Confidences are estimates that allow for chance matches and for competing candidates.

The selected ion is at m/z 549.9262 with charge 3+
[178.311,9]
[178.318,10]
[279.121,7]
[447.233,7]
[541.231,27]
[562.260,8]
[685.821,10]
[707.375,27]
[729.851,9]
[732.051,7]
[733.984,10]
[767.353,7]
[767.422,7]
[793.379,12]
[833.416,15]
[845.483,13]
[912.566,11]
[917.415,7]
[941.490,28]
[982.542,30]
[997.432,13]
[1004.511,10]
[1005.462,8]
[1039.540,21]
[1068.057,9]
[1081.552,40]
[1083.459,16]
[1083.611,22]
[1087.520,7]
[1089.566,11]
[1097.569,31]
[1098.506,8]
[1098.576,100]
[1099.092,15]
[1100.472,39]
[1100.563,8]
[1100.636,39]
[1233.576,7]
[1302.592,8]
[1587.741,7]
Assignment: ASDRDLGTDGEVHYL
Estimated confidence: 90%
Competing matches: none found
Mods: none
Molecular formula: C69H106N20O27
Theoretical neutral mass: 1646.7536 Da
Precursor mass error: +1.9 ppm
Matched intensity: 11%
Bonds covered: 8 of 14
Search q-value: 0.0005
Organism: Homo sapiens
Peak labels: 917.42 (z(8)), 1087.52 (z(10)), 447.23 (c(4)), 562.26 (c(5)), 833.42 (c(8)), 1005.46 (c(10)), 1233.58 (c(12)), 685.82 (c(13) 2+), 767.35 (c(14) 2+)

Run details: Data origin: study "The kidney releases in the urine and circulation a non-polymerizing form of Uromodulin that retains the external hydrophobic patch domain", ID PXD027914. Species: Homo sapiens. Conditions of this sample: method: Orbitrap Fusion Lumos, chymotrypsin digest, EThcD. Protease used: chymotrypsin. Fragmentation was carried out by EThcD.